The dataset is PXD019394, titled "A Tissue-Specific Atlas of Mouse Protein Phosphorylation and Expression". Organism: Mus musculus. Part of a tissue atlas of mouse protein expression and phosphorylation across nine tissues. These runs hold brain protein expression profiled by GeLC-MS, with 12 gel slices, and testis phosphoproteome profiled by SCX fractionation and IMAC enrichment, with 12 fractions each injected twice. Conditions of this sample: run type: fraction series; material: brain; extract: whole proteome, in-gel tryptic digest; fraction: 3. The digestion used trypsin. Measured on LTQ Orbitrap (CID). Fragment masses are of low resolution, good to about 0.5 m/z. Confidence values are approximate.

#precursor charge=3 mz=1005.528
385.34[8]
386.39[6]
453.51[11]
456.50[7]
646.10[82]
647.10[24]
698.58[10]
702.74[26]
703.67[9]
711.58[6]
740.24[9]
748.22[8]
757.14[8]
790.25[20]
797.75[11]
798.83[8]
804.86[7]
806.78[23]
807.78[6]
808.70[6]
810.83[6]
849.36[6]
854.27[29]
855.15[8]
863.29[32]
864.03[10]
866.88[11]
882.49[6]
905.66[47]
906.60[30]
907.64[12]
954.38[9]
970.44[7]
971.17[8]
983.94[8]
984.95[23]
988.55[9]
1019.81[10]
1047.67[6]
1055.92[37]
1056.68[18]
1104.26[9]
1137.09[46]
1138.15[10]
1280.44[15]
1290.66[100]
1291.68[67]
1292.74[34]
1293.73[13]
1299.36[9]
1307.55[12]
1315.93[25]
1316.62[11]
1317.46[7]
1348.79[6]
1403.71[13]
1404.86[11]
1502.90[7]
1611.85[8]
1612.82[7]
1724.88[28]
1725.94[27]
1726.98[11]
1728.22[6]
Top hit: ETVKPVEVEEGESVVLPC(pam)NPPPSAAPLR (40%)
Measured neutral mass: 3013.562 Da
Matched peaks:
385.34 y3
453.51 y9²⁺
456.50 y4
646.10 y12²⁺
702.74 y13²⁺
711.58 y7
757.14 b14²⁺
806.78 b15²⁺
808.70 y8
863.29 b16²⁺
882.49 b8
905.66 y9
906.60 y9 iso1
1055.92 b19²⁺
1104.26 b20²⁺
1280.44 b24²⁺
1290.66 y12
1291.68 y12 iso1
1315.93 b25²⁺
1403.71 y13
1404.86 y13 iso1
1502.90 y14
1611.85 b15
1612.82 b15 iso1
1724.88 b16
1725.94 b16 iso1